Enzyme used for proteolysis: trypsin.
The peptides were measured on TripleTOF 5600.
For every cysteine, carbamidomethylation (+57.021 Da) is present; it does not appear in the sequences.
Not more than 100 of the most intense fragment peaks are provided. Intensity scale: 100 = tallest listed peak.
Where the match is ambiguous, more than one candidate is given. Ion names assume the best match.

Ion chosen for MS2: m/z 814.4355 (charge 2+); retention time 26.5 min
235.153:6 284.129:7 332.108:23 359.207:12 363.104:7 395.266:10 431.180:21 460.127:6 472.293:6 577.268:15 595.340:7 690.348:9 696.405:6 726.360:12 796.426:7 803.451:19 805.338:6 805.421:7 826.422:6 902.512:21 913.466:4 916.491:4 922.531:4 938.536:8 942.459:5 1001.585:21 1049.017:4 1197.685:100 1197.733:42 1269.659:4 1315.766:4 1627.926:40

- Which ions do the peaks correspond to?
  359.21 y3, 577.27 y4, 690.35 y5, 803.45 y6, 902.51 y7, 1001.59 y8, 1197.69 y10, 332.11 b3, 431.18 b4, 726.36 b7, 938.54 b9, 1269.66 b11, 805.42 precursor-H2O++, 395.27 internal-VPVV

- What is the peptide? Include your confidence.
    SDEVPVVVLLW[+31.9898]SPR [strong]

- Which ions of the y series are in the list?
  y3, y4, y5, y6, y7, y8 and y10.

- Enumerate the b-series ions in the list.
  b3, b4, b7, b9 and b11.

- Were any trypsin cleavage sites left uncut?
  There are none.

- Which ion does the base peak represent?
  Ion y10 is the peak at m/z 1197.685: the last 10 residues (PVVVLLWSPR), charge 1+.